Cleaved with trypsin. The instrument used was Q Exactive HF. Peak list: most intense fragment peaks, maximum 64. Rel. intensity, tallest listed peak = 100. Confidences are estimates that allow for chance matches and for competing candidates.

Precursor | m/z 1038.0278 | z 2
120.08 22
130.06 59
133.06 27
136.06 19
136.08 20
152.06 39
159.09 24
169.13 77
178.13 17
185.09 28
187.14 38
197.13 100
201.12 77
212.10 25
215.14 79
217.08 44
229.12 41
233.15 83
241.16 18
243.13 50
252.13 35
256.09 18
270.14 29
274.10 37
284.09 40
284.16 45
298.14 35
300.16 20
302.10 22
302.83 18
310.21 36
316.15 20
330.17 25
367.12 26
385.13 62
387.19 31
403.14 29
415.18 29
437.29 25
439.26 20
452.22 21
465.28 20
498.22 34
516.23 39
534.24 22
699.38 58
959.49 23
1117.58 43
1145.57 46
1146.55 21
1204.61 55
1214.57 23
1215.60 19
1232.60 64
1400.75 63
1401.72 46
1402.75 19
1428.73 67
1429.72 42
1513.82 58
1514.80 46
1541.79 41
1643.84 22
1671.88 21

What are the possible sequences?
  DLSLNRPYWSPVIEGDTL, probability 0.99

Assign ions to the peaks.
imm Y 136.08
imm W 159.09
a2 201.12
y2-18 215.14
b2 229.12
y2 233.15
GDT-18 internal 256.09
GDT internal 274.10
EGD-18 internal 284.09
SPV internal 284.16
b3-18 298.14
IEG internal 300.16
EGD internal 302.10
PVI internal 310.21
b3 316.15
y3-18 330.17
y4-18 387.19
EGDT internal 403.14
IEGD internal 415.18
PVIE internal 439.26
y5-18 516.23
y5 534.24
b6 699.38
b8 959.49
a9 1117.58
b9 1145.57
a10 1204.61
b10-18 1214.57
b10-17 1215.60
b10 1232.60
b12 1428.73
b13 1541.79

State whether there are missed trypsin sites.
No.

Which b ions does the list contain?
b2, b3, b6, b8, b9, b10, b12 and b13.

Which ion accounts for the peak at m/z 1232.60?
The ion observed at m/z 1232.60 is b10. It represents the first 10 residues (DLSLNRPYWS), charge 1+.